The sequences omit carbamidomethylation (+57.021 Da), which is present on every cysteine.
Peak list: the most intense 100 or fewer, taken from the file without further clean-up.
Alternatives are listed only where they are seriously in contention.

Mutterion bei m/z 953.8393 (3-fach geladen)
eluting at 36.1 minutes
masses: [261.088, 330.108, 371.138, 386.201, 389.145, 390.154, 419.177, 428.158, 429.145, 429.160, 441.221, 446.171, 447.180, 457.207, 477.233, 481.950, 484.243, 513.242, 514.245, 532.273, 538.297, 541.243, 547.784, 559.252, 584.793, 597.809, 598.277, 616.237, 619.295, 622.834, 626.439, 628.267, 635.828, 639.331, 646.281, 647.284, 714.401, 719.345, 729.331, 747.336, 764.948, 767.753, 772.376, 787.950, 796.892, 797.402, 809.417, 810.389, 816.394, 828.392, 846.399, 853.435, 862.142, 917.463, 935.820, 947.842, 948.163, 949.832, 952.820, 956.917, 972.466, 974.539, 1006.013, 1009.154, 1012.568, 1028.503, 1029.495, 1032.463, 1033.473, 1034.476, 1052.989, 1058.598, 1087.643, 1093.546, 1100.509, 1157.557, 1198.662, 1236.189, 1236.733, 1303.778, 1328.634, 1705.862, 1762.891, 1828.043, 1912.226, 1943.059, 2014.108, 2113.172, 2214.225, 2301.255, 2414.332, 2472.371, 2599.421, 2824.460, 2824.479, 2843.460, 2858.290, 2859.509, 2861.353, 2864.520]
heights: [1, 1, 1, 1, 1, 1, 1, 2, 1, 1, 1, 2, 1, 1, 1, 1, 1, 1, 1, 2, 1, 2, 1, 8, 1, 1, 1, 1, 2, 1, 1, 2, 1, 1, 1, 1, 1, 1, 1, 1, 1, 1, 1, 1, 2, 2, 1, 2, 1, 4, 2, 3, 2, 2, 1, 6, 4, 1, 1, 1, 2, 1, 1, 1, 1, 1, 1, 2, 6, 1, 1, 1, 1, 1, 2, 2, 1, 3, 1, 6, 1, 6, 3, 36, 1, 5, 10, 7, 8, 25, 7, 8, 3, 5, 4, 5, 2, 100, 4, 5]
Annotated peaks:
y(5) 626.44
y(12) 1303.78
y(15)^2 787.95
y(17) 1828.04
y(18) 1943.06
y(19) 2014.11
y(20) 2113.17
y(21) 2214.23
y(22) 2301.26
y(23) 2414.33
y(24)^2 1236.19
y(25) 2599.42
b(2) 261.09
b(3) 389.15
b(4) 446.17
b(5) 559.25
b(6) 646.28
b(7) 747.34
b(8) 846.40
b(10) 1032.46
y(23)-H2O^2 1198.66
b(3)-H2O 371.14
b(4)-H2O 428.16
b(4)-NH3 429.15
b(5)-H2O 541.24
b(6)-H2O 628.27
b(7)-H2O 729.33
b(8)-H2O 828.39
parent-H2O^3 947.84
parent-NH3^3 948.16
parent 2859.51
internal QGLS 386.20
b(4)-H2O isotope 429.16
b(6) isotope 647.28
Best candidate: EMQGLSTVADPRPSSPPSGPEILIRPK
Chance of being right: 90%
Monoisotopic mass: 2858.4960 Da; Precursor mass error: +0.0 ppm; Explained intensity: 70%; Source protein: Cation/multidrug efflux pump AcrB (acrB, A0A0H3CCS3); Position in protein: 687-713; Precursor neutral mass: 2858.496 Da
Likely interfering peptide: EYVGHGHTVIVQSGAGLGAGYADDVYVK, charge 3, m/z 954.81; its peaks: y(8) 972.47, y(9) 1029.50, b(10) 1093.55, b(17) 1705.86, b(18) 1762.89

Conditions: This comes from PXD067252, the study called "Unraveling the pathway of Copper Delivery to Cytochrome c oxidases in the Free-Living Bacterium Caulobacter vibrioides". This sample is of Caulobacter vibrioides NA1000 origin. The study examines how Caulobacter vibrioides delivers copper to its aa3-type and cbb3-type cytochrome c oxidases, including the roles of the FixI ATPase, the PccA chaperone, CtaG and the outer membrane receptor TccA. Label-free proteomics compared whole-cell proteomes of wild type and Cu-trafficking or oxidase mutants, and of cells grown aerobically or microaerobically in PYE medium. Experimental condition: strain: NA1000; material: whole cells. The protein sample was treated with trypsin for digestion. The mass spectrometer used for acquisition was timsTOF Pro.